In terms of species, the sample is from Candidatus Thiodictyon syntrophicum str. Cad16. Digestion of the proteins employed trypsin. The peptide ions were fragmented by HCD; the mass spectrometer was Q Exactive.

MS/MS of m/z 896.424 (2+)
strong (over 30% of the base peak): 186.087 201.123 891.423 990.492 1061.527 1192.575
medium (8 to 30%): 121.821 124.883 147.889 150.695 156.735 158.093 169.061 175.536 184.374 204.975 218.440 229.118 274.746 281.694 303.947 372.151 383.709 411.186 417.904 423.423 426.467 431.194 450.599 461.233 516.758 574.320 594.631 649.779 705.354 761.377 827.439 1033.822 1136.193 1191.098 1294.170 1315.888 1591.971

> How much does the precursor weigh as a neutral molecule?
Neutral mass: 1790.833 Da; formula: (m/z − 1.00728) × 2.

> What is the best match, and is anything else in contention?
ANADLDMAVDAMLQADK
Assignment confidence: strong, 90%

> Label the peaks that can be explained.
990.492: y9+, 201.123: int(DL-CO), 1061.527: y10+, 186.087: b2+, 1192.575: y11+, 891.423: y8+, 229.118: int(DL), 574.320: y5+, 705.354: y6+, 372.151: b4+, 431.194: int(LDMA), 461.233: y4+, 169.061: b2-NH3+, 158.093: a2+